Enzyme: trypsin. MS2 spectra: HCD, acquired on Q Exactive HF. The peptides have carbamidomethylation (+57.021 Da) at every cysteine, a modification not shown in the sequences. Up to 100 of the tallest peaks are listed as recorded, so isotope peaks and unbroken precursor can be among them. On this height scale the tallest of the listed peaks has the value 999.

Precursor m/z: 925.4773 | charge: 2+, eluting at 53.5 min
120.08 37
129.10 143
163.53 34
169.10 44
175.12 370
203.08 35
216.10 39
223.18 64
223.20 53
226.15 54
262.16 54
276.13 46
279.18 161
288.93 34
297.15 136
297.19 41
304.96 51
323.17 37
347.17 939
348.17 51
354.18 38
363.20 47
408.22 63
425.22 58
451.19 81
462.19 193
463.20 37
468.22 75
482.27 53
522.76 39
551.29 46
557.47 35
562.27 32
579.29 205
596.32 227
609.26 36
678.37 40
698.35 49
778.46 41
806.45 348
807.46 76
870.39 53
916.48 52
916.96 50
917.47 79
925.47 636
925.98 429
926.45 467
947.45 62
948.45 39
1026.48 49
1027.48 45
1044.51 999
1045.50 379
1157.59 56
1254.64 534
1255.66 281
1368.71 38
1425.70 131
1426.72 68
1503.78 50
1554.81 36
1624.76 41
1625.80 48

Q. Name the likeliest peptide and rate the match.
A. KPAQGNPLPPQIFN[+0.9840]GDR, 0.99

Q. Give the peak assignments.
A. 120.08 is imm F, 169.10 is PA internal, 175.12 is y1, 226.15 is b2, 279.18 is b3-H2O, 297.15 is PAQ internal, 297.19 is b3, 323.17 is PPQ internal, 347.17 is y3, 348.17 is y3 isotope, 354.18 is PAQG internal, 408.22 is b4-NH3, 462.19 is y4, 463.20 is y4 isotope, 468.22 is PAQGN internal, 482.27 is b5, 522.76 is y9++, 579.29 is b6-NH3, 596.32 is b6, 609.26 is y5, 698.35 is PPQIFN[+0.9840] internal, 778.46 is a8, 806.45 is b8, 807.46 is b8 isotope, 916.48 is parent-H2O++, 916.96 is parent-NH3++, 925.47 is parent++, 925.98 is parent++ isotope, 947.45 is y8, 948.45 is y8 isotope, 1044.51 is y9, 1045.50 is y9 isotope, 1157.59 is y10, 1254.64 is y11, 1425.70 is y13, 1426.72 is y13 isotope, 1503.78 is b14

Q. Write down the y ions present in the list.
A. y1, y3, y4, y5, y8, y9, y10, y11 and y13.

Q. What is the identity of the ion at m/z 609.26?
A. Ion: y5. m/z: 609.26. Corresponds to the last 5 residues (FNGDR), charge 1+.

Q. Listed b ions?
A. b2, b3, b5, b6, b8 and b14.

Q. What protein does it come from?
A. SH3 domain-binding glutamic acid-rich-like protein 2 (Sh3bgrl2, Q8BG73), residues 58 to 74.